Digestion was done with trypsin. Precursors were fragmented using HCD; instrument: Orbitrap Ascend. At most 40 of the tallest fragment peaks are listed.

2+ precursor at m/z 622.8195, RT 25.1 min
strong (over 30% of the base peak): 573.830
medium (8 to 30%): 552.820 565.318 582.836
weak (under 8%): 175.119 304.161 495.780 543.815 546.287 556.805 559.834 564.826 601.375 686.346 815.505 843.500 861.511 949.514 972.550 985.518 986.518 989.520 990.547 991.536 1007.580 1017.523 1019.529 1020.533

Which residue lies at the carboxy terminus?
Residue: arginine (R).

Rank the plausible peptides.
(tmtpro)-RAS(ph)LEER
ID confidence: near certain
Close rivals: none

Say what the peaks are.
y1 = 175.119 | y2 = 304.161 | y4 = 546.287 | precursor-H3PO4++ = 573.830 | b3-H3PO4 = 601.375 | y6-H3PO4 = 686.346 | b5-H3PO4 = 843.500 | b6-H3PO4 = 972.550

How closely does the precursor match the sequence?
Taking 622.8196 as the calculated m/z, the error equals -0.2 ppm.

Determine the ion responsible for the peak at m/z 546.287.
m/z 546.287 represents y4, namely the last 4 residues (LEER), charge 1+.

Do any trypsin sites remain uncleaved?
1; cleavage was missed after R1.

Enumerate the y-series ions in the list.
y1, y2 and y4.